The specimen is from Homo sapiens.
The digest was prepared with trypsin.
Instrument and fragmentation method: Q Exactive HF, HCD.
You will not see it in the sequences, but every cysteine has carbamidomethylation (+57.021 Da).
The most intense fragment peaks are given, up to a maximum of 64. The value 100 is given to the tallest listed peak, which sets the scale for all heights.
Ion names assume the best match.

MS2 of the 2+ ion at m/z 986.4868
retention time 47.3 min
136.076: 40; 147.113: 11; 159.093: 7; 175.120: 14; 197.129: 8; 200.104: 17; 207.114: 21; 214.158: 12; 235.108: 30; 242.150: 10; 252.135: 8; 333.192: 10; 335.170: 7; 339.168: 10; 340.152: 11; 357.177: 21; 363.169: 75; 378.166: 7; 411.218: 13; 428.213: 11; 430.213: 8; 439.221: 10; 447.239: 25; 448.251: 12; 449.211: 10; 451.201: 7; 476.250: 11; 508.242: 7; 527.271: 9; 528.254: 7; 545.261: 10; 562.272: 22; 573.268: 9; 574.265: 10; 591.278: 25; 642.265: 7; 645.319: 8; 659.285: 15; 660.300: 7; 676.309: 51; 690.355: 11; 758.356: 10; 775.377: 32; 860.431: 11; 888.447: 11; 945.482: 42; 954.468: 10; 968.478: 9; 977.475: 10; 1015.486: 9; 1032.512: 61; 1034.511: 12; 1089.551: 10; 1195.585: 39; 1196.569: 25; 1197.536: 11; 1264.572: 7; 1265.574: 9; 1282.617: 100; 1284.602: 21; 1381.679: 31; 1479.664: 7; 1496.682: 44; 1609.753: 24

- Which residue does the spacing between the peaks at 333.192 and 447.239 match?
  Peak-to-peak difference 114.047; matches asparagine (N), residue mass 114.043.

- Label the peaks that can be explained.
  y1 +K (147.113) | y2 +W (333.192) | y3 +N (447.239) | y4 +D (562.272) | y5 +N (676.309) | y6 +V (775.377) | y7 +L (888.447) | y8 +G (945.482) | y9 +S (1032.512) | y10 +Y (1195.585) | y11 +S (1282.617) | y12 +V (1381.679) | y13 +D (1496.682) | b2 +YA (235.108) | b3 +Q (363.169) | b4 +L (476.250) | b5 +D (591.278) | b6 +V (690.355) | y3-NH3 (430.213) | y5-NH3 (659.285) | y6-NH3 (758.356) | y9-NH3 (1015.486) | y9-NH3++ (508.242) | y11-NH3 (1265.574) | y13-NH3 (1479.664) | y15-H2O++ (860.431) | b5-H2O (573.268) | a2 (207.114) | a3 (335.170) | p-H2O++ (977.475) | int AQ (200.104) | int QL-CO (214.158) | int QL (242.150) | int QLD (357.177) | int AQLD (428.213) | immonium Y (136.076) | immonium W (159.093)

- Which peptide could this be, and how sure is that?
  YAQLDVSYSGLVNDNWK
How sure: 99%
Runners-up: none

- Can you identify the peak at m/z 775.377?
  That peak, m/z 775.377, is y6: the last 6 residues (VNDNWK), charge 1+.

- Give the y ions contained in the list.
  y1, y2, y3, y4, y5, y6, y7, y8, y9, y10, y11, y12 and y13.

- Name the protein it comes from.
  Glycine N-acyltransferase-like protein 1 (GLYATL1, Q969I3), residues 171 to 187.